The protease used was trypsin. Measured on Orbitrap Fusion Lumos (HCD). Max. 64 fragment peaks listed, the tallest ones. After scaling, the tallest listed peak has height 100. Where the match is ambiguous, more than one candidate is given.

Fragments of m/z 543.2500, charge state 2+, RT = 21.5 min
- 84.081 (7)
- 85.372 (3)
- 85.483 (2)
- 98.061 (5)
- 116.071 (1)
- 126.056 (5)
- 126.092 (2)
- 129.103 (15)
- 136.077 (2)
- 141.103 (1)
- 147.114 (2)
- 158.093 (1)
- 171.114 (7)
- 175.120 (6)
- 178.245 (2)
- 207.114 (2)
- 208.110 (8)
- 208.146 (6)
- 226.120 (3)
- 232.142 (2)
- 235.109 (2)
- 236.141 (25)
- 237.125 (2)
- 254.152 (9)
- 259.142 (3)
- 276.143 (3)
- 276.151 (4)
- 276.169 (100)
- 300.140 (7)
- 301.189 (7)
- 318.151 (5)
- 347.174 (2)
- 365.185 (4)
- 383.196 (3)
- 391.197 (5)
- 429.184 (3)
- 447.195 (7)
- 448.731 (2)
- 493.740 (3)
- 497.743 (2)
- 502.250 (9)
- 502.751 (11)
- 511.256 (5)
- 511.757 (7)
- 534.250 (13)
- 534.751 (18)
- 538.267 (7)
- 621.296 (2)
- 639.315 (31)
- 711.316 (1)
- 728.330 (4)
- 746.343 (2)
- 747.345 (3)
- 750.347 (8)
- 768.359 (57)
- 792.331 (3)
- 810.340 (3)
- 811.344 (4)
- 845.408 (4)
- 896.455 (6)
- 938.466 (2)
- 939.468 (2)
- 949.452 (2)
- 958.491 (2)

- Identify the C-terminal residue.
  Arginine [R].

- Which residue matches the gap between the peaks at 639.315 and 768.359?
  Gap 129.044: glutamate (E), residue mass 129.043.

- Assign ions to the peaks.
  175.120 (y1 +R), 276.169 (y2 +T), 391.197 (y3 +D), 538.267 (y4 +F), 639.315 (y5 +T), 768.359 (y6 +E), 896.455 (y7 +K), 448.731 (y7(2+)), 318.151 (b2 +(+42.01)-M(+15.99)K), 447.195 (b3 +E), 810.340 (b6 +TFD), 158.093 (y1-NH3), 259.142 (y2-NH3), 750.347 (y6-H2O), 254.152 (b2-CH4SO), 300.140 (b2-H2O), 383.196 (b3-CH4SO), 429.184 (b3-H2O), 746.343 (b6-CH4SO), 792.331 (b6-H2O), 511.256 (prec-CH4SO(2+)), 534.250 (prec-H2O(2+)), 84.081 (imm. K-NH3), 534.751 (prec-H2O(2+) isotope)

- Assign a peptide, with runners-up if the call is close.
  1) (+42.01)-M(+15.99)KETFDTR: 99%

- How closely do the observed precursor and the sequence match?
  The error is -0.4 ppm, given a calculated m/z of 543.2502.